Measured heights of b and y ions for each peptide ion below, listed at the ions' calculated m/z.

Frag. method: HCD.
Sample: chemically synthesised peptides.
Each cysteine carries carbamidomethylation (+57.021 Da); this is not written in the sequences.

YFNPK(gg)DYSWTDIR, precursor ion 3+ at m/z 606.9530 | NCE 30
175.119 (int. 70) [y1]
288.203 (int. 619) [y2]
311.139 (int. 260) [b2]
345.682 (int. 20) [y5++]
403.230 (int. 90) [y3]
425.182 (int. 110) [b3]
504.278 (int. 330) [y4]
522.235 (int. 10) [b4]
649.312 (int. 60) [y9++]
690.357 (int. 310) [y5]
697.839 (int. 999) [y10++]
754.860 (int. 130) [y11++]
777.389 (int. 280) [y6]
879.400 (int. 20) [b6]
940.452 (int. 120) [y7]
1055.479 (int. 240) [y8]
1129.495 (int. 20) [b8]
1297.617 (int. 30) [y9]
1394.670 (int. 20) [y10]

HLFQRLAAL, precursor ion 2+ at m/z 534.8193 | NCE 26
132.102 (int. 180) [y1]
203.139 (int. 40) [y2]
251.150 (int. 659) [b2]
341.693 (int. 30) [b5++]
398.235 (int. 40) [b6++]
433.753 (int. 210) [b7++]
469.272 (int. 270) [b8++]
671.420 (int. 90) [y6]
818.488 (int. 999) [y7]
866.500 (int. 40) [b7]
931.572 (int. 370) [y8]

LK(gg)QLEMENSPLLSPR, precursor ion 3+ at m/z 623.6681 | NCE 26
175.119 (int. 20) [y1]
272.172 (int. 90) [y2]
341.716 (int. 559) [y6++]
356.229 (int. 70) [b2]
359.204 (int. 260) [y3]
363.711 (int. 30) [b5++]
385.232 (int. 110) [y7++]
429.231 (int. 20) [b6++]
442.253 (int. 20) [y8++]
472.288 (int. 230) [y4]
484.288 (int. 70) [b3]
493.752 (int. 70) [b7++]
550.774 (int. 70) [b8++]
572.295 (int. 50) [y10++]
585.372 (int. 140) [y5]
594.290 (int. 290) [b9++]
597.372 (int. 80) [b4]
642.816 (int. 20) [b10++]
682.425 (int. 999) [y6]
693.358 (int. 30) [y12++]
699.358 (int. 20) [b11++]
726.414 (int. 250) [b5]
769.457 (int. 200) [y7]
857.455 (int. 180) [b6]
878.457 (int. 20) [y14++]
883.500 (int. 210) [y8]
986.498 (int. 150) [b7]
1012.542 (int. 60) [y9]
1100.541 (int. 80) [b8]
1143.583 (int. 30) [y10]
1187.573 (int. 130) [b9]

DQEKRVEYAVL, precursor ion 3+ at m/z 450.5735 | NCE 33
132.102 (int. 999) [y1]
231.170 (int. 50) [y2]
244.093 (int. 250) [b2]
329.169 (int. 20) [b5++]
373.135 (int. 50) [b3]
378.704 (int. 30) [b6++]
443.225 (int. 120) [b7++]
524.757 (int. 140) [b8++]
560.275 (int. 250) [b9++]
609.809 (int. 30) [b10++]
657.331 (int. 20) [b5]
756.400 (int. 20) [b6]
885.442 (int. 60) [b7]
1048.506 (int. 20) [b8]
1119.543 (int. 90) [b9]

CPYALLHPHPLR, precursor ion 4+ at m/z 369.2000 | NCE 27
175.119 (int. 160) [y1]
193.132 (int. 609) [y3++]
207.127 (int. 110) [y5+++]
252.814 (int. 30) [y6+++]
258.091 (int. 40) [b2]
261.661 (int. 80) [y4++]
288.203 (int. 310) [y2]
290.508 (int. 20) [y7+++]
310.187 (int. 350) [y5++]
328.203 (int. 40) [y8+++]
351.882 (int. 40) [y9+++]
363.848 (int. 20) [b9+++]
378.717 (int. 250) [y6++]
385.256 (int. 609) [y3]
406.237 (int. 40) [y10+++]
421.154 (int. 160) [b3]
428.213 (int. 30) [b7++]
435.259 (int. 180) [y7++]
438.587 (int. 230) [y11+++]
491.801 (int. 190) [y8++]
492.191 (int. 170) [b4]
522.315 (int. 140) [y4]
527.319 (int. 340) [y9++]
605.275 (int. 100) [b5]
608.851 (int. 220) [y10++]
619.367 (int. 999) [y5]
718.359 (int. 40) [b6]
756.426 (int. 120) [y6]
855.418 (int. 20) [b7]
869.510 (int. 20) [y7]

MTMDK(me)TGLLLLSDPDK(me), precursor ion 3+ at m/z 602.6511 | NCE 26
161.128 (int. 20) [y1]
233.095 (int. 110) [b2]
344.679 (int. 90) [y6++]
373.208 (int. 589) [y3]
401.221 (int. 110) [y7++]
446.717 (int. 140) [b8++]
488.235 (int. 150) [y4]
503.259 (int. 240) [b9++]
559.801 (int. 140) [b10++]
575.267 (int. 899) [y5]
688.351 (int. 999) [y6]
721.909 (int. 80) [y13++]
779.343 (int. 30) [b7]
787.429 (int. 500) [y14++]
801.435 (int. 500) [y7]
837.953 (int. 410) [y15++]
892.427 (int. 599) [b8]
914.519 (int. 70) [y8]
1005.511 (int. 799) [b9]
1118.595 (int. 330) [b10]

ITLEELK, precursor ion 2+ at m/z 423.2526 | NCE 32
147.113 (int. 360) [y1]
215.139 (int. 719) [b2]
260.197 (int. 619) [y2]
316.187 (int. 30) [y5++]
389.239 (int. 400) [y3]
457.266 (int. 60) [b4]
518.282 (int. 450) [y4]
586.308 (int. 60) [b5]
631.366 (int. 789) [y5]
732.414 (int. 999) [y6]

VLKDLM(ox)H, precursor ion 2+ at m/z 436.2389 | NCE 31
156.077 (int. 879) [y1]
213.160 (int. 210) [b2]
303.112 (int. 240) [y2]
330.163 (int. 310) [y5++]
386.705 (int. 320) [y6++]
416.196 (int. 190) [y3]
456.282 (int. 110) [b4]
531.223 (int. 609) [y4]
659.318 (int. 999) [y5]
772.402 (int. 280) [y6]

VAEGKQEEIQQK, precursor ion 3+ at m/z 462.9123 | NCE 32
147.113 (int. 370) [y1]
171.113 (int. 569) [b2]
275.171 (int. 390) [y2]
300.155 (int. 30) [b3]
403.230 (int. 280) [y3]
451.733 (int. 20) [y7++]
485.272 (int. 20) [b5]
515.780 (int. 180) [y8++]
516.314 (int. 290) [y4]
544.291 (int. 649) [y9++]
608.812 (int. 350) [y10++]
644.331 (int. 999) [y11++]
645.357 (int. 360) [y5]
742.373 (int. 20) [b7]
774.399 (int. 340) [y6]
871.416 (int. 70) [b8]
902.458 (int. 360) [y7]
1030.553 (int. 30) [y8]
1087.574 (int. 80) [y9]

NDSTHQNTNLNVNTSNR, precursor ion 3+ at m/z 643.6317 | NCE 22
230.077 (int. 90) [b2]
289.162 (int. 20) [y2]
296.146 (int. 30) [y5++]
345.680 (int. 60) [y6++]
376.194 (int. 110) [y3]
399.162 (int. 30) [b7++]
402.702 (int. 90) [y7++]
449.686 (int. 70) [b8++]
459.244 (int. 130) [y8++]
477.242 (int. 230) [y4]
506.708 (int. 350) [b9++]
516.265 (int. 30) [y9++]
563.250 (int. 490) [b10++]
591.284 (int. 999) [y5]
620.271 (int. 529) [b11++]
669.805 (int. 500) [b12++]
683.274 (int. 30) [b6]
690.353 (int. 450) [y6]
726.827 (int. 30) [b13++]
777.351 (int. 50) [b14++]
797.317 (int. 50) [b7]
804.396 (int. 649) [y7]
806.893 (int. 30) [y14++]
850.409 (int. 130) [y15++]
898.365 (int. 80) [b8]
907.922 (int. 30) [y16++]
917.480 (int. 120) [y8]
1012.408 (int. 230) [b9]
1031.523 (int. 50) [y9]
1125.492 (int. 130) [b10]
1239.535 (int. 70) [b11]
1338.603 (int. 20) [b12]

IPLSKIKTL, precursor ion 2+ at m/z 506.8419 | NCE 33
132.102 (int. 40) [y1]
211.144 (int. 180) [b2]
233.150 (int. 100) [y2]
324.228 (int. 20) [b3]
361.245 (int. 70) [y3]
401.773 (int. 40) [y7++]
441.295 (int. 160) [b8++]
450.300 (int. 999) [y8++]
474.329 (int. 40) [y4]
539.355 (int. 110) [b5]
602.424 (int. 40) [y5]
652.439 (int. 20) [b6]
689.456 (int. 270) [y6]
780.534 (int. 10) [b7]
802.540 (int. 190) [y7]
881.582 (int. 30) [b8]
899.592 (int. 160) [y8]